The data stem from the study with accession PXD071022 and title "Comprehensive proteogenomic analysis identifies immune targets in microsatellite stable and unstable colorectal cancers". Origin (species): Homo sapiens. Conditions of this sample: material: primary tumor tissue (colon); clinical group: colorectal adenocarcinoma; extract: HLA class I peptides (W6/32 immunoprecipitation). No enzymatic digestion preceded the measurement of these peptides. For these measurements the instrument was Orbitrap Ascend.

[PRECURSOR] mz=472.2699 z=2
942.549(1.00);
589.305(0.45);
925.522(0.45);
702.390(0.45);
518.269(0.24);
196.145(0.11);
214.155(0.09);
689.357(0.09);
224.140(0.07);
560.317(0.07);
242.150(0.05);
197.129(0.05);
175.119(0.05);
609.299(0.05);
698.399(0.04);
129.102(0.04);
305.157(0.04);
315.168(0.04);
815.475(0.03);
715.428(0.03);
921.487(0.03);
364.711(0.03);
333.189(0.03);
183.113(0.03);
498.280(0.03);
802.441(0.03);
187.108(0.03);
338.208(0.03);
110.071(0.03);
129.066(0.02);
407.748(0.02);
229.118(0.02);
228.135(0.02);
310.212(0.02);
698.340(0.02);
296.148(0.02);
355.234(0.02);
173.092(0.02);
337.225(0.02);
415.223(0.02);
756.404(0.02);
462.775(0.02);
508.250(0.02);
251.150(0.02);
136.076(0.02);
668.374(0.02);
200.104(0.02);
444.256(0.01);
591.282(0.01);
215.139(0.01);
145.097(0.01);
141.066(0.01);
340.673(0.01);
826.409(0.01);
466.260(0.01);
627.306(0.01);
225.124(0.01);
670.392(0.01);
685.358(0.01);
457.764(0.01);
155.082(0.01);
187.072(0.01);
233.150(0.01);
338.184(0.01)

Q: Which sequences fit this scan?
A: QLIAGQSAR [98%]

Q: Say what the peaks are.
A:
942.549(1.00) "?";
589.305(0.45) "y6";
925.522(0.45) "?";
702.390(0.45) "y7";
518.269(0.24) "y5";
196.145(0.11) "?";
214.155(0.09) "a2";
689.357(0.09) "?";
224.140(0.07) "b2-H2O";
560.317(0.07) "?";
242.150(0.05) "b2";
197.129(0.05) "?";
175.119(0.05) "y1";
609.299(0.05) "?";
698.399(0.04) "?";
129.102(0.04) "?";
305.157(0.04) "?";
315.168(0.04) "?";
815.475(0.03) "y8";
715.428(0.03) "?";
921.487(0.03) "?";
364.711(0.03) "?";
333.189(0.03) "y3";
183.113(0.03) "?";
498.280(0.03) "?";
802.441(0.03) "?";
187.108(0.03) "?";
338.208(0.03) "b3-NH3";
110.071(0.03) "?";
129.066(0.02) "?";
407.748(0.02) "?";
229.118(0.02) "?";
228.135(0.02) "?";
310.212(0.02) "?";
698.340(0.02) "?";
296.148(0.02) "?";
355.234(0.02) "b3";
173.092(0.02) "?";
337.225(0.02) "b3-H2O";
415.223(0.02) "?";
756.404(0.02) "?";
462.775(0.02) "?";
508.250(0.02) "?";
251.150(0.02) "?";
136.076(0.02) "?";
668.374(0.02) "?";
200.104(0.02) "?";
444.256(0.01) "?";
591.282(0.01) "?";
215.139(0.01) "?";
145.097(0.01) "?";
141.066(0.01) "?";
340.673(0.01) "?";
826.409(0.01) "?";
466.260(0.01) "?";
627.306(0.01) "?";
225.124(0.01) "b2-NH3";
670.392(0.01) "?";
685.358(0.01) "y7-NH3";
457.764(0.01) "?";
155.082(0.01) "?";
187.072(0.01) "?";
233.150(0.01) "?";
338.184(0.01) "?"

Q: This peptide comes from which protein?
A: Catenin alpha-1 (CTNNA1, P35221), residues 662 to 670 (other genes whose proteins hold it: 1).

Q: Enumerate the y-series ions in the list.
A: y1, y3, y5, y6, y7 and y8.

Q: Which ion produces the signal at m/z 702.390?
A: m/z 702.390 is labelled y7, which refers to the last 7 residues (IAGQSAR), charge 1+.

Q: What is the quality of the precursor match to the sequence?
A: A theoretical m/z of 472.2696 puts the error at +0.6 ppm.